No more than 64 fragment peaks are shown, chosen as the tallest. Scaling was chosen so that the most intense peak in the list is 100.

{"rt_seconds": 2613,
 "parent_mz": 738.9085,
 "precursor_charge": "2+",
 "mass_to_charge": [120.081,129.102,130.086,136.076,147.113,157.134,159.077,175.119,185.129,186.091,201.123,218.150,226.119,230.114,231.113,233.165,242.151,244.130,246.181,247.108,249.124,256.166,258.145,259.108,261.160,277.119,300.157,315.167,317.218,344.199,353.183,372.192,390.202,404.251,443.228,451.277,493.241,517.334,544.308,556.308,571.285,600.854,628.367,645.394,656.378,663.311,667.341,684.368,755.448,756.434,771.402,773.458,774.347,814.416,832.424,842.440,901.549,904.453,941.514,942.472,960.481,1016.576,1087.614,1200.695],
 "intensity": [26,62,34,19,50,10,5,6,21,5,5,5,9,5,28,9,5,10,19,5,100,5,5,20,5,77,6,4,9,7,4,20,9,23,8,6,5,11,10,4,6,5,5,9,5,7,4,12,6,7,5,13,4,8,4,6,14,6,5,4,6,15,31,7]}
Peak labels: 147.113 [y1 +K], 246.181 [y2 +V], 317.218 [y3 +A], 404.251 [y4 +S], 517.334 [y5 +I], 645.394 [y6 +Q], 773.458 [y7 +Q], 901.549 [y8 +K], 451.277 [y8^2], 1016.576 [y9 +D], 1087.614 [y10 +A], 544.308 [y10^2], 1200.695 [y11 +I], 600.854 [y11^2], 277.119 [b2 +EF], 390.202 [b3 +I], 832.424 [b7], 960.481 [b8 +Q], 129.102 [y1-H2O], 130.086 [y1-NH3], 628.367 [y6-NH3], 755.448 [y7-H2O], 259.108 [b2-H2O], 372.192 [b3-H2O], 443.228 [b4-H2O], 814.416 [b7-H2O], 942.472 [b8-H2O], 249.124 [a2], 157.134 [int IA-CO], 159.077 [int SA], 185.129 [int IA], 201.123 [int IS], 233.165 [int FI-CO], 242.151 [int QI], 244.130 [int DK], 258.145 [int SAV], 261.160 [int FI], 300.157 [int IAD], 315.167 [int ADK], 120.081 [Imm-F]
Sequence: EFIADKQQISAVK, near certain
PTMs: none
Precursor error: +2.7 ppm
Bonds covered: 11 of 12
From protein: Transcription elongation factor GreA (greA, Q73J81)
Protein positions: 515-527
Measured neutral mass: 1475.802 Da
Order taken from the database: E1-F2

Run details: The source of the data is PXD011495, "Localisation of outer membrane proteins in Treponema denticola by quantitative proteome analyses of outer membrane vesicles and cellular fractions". organism=Treponema denticola ATCC 35405. Sample conditions: strain: ATCC 35405. The proteins underwent trypsin digestion. Run on Q Exactive, fragmented with HCD.